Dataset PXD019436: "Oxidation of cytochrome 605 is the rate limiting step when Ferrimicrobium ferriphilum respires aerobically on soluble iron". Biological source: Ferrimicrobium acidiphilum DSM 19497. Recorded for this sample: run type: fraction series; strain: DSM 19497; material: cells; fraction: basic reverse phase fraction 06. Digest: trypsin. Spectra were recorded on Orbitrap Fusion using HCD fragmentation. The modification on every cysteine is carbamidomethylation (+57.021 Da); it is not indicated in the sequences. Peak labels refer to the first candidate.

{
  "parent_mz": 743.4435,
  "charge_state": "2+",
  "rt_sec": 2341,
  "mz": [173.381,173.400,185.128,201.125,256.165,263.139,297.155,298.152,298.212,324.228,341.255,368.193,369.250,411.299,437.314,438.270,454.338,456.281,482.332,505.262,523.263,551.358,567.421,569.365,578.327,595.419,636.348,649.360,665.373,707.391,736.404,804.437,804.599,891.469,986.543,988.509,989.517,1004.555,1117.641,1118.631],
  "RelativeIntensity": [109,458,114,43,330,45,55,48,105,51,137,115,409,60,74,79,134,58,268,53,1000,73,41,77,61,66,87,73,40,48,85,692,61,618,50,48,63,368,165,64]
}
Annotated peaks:
mz,ion
298.152,y3 +AAH
523.263,y5 +PQ
636.348,y6 +I
707.391,y7 +A
804.437,y8 +P
891.469,y9 +S
1004.555,y10 +L
1117.641,y11 +L
185.128,b2 +LA
256.165,b3 +A
369.250,b4 +L
482.332,b5 +L
595.419,b6 +L
986.543,y10-18
341.255,a4
454.338,a5
567.421,a6
201.125,LS internal
297.155,PQA internal
298.212,ALL internal
368.193,PQAA internal
411.299,ALLL internal
578.327,PAIPQA internal
Peptide: LAALLLSPAIPQAAH
Match confidence: high
Molecular formula: C69H116N18O18
Error: +0.6 ppm
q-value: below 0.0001
Peptide ends: one end was not made by the enzyme
Order not fixed by the main ion series: L1-A2, P11-Q12, A13-H15